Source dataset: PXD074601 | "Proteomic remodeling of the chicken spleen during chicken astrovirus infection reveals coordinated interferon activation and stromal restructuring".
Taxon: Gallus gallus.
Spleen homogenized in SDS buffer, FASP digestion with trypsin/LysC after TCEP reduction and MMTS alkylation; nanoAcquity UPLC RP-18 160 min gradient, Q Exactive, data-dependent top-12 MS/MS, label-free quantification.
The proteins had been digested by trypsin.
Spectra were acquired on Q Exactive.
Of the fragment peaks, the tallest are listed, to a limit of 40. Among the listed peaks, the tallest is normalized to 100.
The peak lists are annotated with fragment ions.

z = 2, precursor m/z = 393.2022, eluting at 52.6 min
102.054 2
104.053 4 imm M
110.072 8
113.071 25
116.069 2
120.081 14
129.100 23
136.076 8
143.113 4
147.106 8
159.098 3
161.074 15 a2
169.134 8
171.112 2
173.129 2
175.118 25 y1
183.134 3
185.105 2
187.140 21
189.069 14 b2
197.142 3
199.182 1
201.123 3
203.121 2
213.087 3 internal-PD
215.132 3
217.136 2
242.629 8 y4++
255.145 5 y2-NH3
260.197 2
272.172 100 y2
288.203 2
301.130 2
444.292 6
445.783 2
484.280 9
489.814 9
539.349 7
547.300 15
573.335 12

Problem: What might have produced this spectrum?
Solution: GMLPDPR
Confidence: fairly confident
Other possibilities: none